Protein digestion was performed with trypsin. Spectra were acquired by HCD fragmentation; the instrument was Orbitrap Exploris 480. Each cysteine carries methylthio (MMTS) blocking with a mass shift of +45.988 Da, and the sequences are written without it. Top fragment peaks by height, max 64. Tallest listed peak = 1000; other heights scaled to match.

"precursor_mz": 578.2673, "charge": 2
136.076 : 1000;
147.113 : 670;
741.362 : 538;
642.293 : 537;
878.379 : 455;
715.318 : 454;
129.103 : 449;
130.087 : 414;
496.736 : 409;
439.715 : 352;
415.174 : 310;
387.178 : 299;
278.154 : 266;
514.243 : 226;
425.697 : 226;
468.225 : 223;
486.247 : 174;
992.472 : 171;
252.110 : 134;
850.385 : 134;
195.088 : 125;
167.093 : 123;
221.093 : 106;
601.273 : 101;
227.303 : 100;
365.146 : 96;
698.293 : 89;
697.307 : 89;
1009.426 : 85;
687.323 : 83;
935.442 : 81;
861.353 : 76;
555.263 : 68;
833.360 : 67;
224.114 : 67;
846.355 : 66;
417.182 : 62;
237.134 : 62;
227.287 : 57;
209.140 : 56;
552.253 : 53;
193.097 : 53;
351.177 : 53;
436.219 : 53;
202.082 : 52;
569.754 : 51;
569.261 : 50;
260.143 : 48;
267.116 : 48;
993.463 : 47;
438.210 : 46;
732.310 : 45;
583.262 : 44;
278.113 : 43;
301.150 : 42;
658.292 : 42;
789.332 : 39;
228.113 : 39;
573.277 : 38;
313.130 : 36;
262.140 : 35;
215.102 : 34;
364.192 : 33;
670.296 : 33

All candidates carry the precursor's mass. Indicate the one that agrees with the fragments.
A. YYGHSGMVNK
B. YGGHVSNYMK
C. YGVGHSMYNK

Answer: B

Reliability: 99%
Peak identities: 129.103 y1-H2O+ | 130.087 y1-NH3+ | 136.076 immonium Y | 147.113 y1+ | 167.093 internal GH-CO | 193.097 a2+ | 195.088 internal GH | 202.082 internal SN | 209.140 internal HV-CO | 221.093 b2+ | 237.134 internal HV | 252.110 internal GGH | 260.143 y2-H2O+ | 278.113 b3+ | 278.154 y2+ | 301.150 internal VSN | 351.177 internal GGHV | 365.146 internal SNY | 387.178 a4+ | 415.174 b4+ | 438.210 internal HVSN | 439.715 y7++ | 468.225 y8++ | 486.247 a5+ | 496.736 y9++ | 514.243 b5+ | 555.263 y4+ | 569.261 precursor-H2O++ | 569.754 precursor-NH3++ | 573.277 a6+ | 583.262 b6-H2O+ | 601.273 b6+ | 642.293 y5+ | 687.323 a7+ | 697.307 b7-H2O+ | 698.293 b7-NH3+ | 715.318 b7+ | 741.362 y6+ | 850.385 a8+ | 861.353 b8-NH3+ | 878.379 b8+ | 935.442 y8+ | 992.472 y9+ | 1009.426 b9+